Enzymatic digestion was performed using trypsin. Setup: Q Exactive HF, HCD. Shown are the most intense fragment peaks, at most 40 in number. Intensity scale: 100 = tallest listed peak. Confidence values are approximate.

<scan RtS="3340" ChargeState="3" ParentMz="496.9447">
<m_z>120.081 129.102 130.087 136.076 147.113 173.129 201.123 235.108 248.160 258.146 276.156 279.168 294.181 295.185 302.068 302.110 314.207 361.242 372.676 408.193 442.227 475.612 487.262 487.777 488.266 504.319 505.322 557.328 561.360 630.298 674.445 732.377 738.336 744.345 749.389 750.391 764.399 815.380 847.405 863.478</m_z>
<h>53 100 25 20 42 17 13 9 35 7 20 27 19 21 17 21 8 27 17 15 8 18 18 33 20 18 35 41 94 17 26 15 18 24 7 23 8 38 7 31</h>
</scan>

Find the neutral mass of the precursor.
It is 1487.812 Da, since (m/z − 1.00728) × 3 gives that value.

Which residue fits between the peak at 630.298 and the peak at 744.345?
The residue matching the gap of 114.047 is asparagine (N), residue mass 114.043.

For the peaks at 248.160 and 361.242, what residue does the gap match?
The difference is 113.082, which corresponds to leucine or isoleucine (L/I), residue mass 113.084.

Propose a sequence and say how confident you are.
M(+15.99)ARPTGNAISIITK (prob. 99%)

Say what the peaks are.
y1-H2O	129.102
y5	561.360
y1	147.113
b8	815.380
y2	248.160
y3	361.242
y6	674.445
y1-NH3	130.087
b7	744.345
parent-CH4SO+++	475.612
b7++	372.676
b6	630.298
b8++	408.193
internal ISI	314.207

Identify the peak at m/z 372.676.
Peak at m/z 372.676, assigned b7++: the first 7 residues (MARPTGN), charge 2+.

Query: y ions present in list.
y1, y2, y3, y5 and y6.